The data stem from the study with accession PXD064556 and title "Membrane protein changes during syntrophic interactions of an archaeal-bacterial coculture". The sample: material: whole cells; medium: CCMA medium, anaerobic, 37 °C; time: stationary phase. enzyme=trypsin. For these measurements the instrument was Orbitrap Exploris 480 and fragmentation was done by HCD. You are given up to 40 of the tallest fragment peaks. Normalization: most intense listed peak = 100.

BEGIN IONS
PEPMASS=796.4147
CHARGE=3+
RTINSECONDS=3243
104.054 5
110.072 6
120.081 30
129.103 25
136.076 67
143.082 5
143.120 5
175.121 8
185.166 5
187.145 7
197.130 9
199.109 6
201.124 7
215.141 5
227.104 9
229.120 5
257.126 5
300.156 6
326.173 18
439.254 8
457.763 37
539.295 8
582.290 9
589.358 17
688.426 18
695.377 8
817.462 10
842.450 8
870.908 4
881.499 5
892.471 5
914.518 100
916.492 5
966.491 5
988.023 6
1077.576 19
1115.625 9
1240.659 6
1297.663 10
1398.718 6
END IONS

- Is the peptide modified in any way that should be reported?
  None to report.

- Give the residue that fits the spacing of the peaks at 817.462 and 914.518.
  The residue mass of proline (P) is 97.053, which matches the gap of 97.056.

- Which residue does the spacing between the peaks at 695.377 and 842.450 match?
  Gap 147.073: phenylalanine (F), residue mass 147.068.

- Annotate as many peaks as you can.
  {"914.518": "y8", "136.076": "imm(Y)", "457.763": "y8^2", "120.081": "imm(F)", "1077.576": "y9", "688.426": "y6", "326.173": "internal PDI", "589.358": "y5", "817.462": "y7", "1297.663": "y11", "227.104": "internal PE", "582.290": "b6", "175.121": "y1", "539.295": "y9^2", "842.450": "b8", "695.377": "b7", "201.124": "internal DI-28", "1240.659": "y10", "1398.718": "y12", "199.109": "internal PE-28", "104.054": "imm(M)", "229.120": "internal DI", "143.082": "b2", "257.126": "b3"}

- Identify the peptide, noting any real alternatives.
  - AANPDIIFFTGYYPEVGMLLR (secure)

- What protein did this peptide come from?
  Amino acid ABC transporter, periplasmic-binding protein (DVU_0712, Q72E67, Nitratidesulfovibrio vulgaris), residues 215 to 235.

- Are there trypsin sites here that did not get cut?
  No missed sites.

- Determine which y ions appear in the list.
  y1, y5, y6, y7, y8, y9, y10, y11 and y12.

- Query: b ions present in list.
  b2, b3, b6, b7 and b8.